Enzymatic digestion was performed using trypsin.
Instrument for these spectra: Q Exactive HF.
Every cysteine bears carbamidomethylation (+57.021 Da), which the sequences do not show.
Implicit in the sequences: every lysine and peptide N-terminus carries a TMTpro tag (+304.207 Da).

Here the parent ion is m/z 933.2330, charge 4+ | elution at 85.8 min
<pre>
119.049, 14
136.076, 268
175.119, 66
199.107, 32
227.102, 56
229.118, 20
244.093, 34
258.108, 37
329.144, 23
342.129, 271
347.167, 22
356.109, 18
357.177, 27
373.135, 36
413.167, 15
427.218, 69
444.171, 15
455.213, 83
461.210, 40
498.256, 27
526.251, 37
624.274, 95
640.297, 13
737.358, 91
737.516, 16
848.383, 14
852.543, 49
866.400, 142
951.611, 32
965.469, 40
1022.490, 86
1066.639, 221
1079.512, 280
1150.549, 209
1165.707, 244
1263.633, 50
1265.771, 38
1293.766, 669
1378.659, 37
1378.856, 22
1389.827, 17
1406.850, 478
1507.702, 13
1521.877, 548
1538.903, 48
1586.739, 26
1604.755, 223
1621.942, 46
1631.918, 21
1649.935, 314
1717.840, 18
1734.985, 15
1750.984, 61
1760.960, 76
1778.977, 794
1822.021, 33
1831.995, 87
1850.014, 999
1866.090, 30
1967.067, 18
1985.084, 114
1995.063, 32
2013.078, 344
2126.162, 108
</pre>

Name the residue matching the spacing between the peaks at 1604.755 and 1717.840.
Subtraction gives 113.085, which matches the residue mass of leucine or isoleucine (L/I) (113.084).

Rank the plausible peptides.
1. KDVDVQIDQEAYLPEDIAGGVEIYNGDR - 99%

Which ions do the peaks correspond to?
136.076 imm Y
175.119 y1
199.107 int(PE-CO)
227.102 int(PE)
229.118 int(ID)
244.093 int(DQ)
258.108 int(QE)
329.144 int(QEA)
342.129 int(PED)
347.167 y3
357.177 int(QID)
373.135 int(DQE)
444.171 int(DQEA)
455.213 int(LPED)
461.210 y4
526.251 int(PEDIA)
624.274 y5
737.358 y6
737.516 b1
848.383 y7-H2O
852.543 b2
866.400 y7
951.611 b3
965.469 y8
1022.490 y9
1066.639 b4
1079.512 y10
1150.549 y11
1165.707 b5
1263.633 y12
1265.771 a6
1293.766 b6
1378.659 y13
1378.856 a7
1389.827 b7-NH3
1406.850 b7
1507.702 y14
1521.877 b8
1586.739 y15-H2O
1604.755 y15
1621.942 a9
1631.918 b9-H2O
1649.935 b9
1717.840 y16
1750.984 a10
1760.960 b10-H2O
1778.977 b10
1822.021 a11
1831.995 b11-H2O
1850.014 b11
1985.084 a12
1995.063 b12-H2O
2013.078 b12
2126.162 b13

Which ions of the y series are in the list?
y1, y3, y4, y5, y6, y7, y8, y9, y10, y11, y12, y13, y14, y15 and y16.